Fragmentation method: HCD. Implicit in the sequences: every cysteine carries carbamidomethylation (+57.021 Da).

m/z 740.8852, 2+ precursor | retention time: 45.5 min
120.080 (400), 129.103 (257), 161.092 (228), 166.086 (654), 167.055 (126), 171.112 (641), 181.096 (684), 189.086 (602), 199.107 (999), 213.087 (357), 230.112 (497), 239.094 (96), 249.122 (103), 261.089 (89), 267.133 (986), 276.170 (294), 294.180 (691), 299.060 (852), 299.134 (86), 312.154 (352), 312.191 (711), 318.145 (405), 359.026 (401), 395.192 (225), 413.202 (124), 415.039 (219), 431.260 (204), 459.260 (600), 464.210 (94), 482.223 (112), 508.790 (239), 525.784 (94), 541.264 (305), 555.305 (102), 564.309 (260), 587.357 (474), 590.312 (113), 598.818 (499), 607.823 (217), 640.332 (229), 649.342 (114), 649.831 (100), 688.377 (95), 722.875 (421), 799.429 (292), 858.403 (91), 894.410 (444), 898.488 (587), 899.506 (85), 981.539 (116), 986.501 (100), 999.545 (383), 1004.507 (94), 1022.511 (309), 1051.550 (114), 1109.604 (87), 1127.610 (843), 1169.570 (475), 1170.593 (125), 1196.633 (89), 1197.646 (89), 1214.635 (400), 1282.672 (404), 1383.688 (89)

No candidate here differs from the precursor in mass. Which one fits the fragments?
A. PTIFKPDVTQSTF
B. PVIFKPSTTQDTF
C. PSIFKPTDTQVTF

Candidate A. Match counts for b and y ions: 19 for A, 5 for B and 5 for C.

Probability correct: 0.99
Matched peaks:
  166.086 y1
  267.133 y2
  482.223 y4
  894.410 y8
  1022.511 y9
  1169.570 y10
  1282.672 y11
  1383.688 y12
  199.107 b2
  312.191 b3
  459.260 b4
  587.357 b5
  799.429 b7
  898.488 b8
  999.545 b9
  1127.610 b10
  564.309 b10²⁺
  1214.635 b11
  607.823 b11²⁺
  249.122 y2-H2O
  464.210 y4-H2O
  1004.507 y9-H2O
  181.096 b2-H2O
  294.180 b3-H2O
  981.539 b9-H2O
  1109.604 b10-H2O
  555.305 b10-H2O²⁺
  1196.633 b11-H2O
  598.818 b11-H2O²⁺
  649.342 b12-H2O²⁺
  649.831 b12-NH3²⁺
  171.112 a2
  431.260 a4
  161.092 internal ST-CO
  189.086 internal ST
  213.087 internal PD
  230.112 internal TQ
  276.170 internal FK
  312.154 internal PDV
  413.202 internal PDVT
  120.080 imm(F)
  1197.646 b11-H2O+i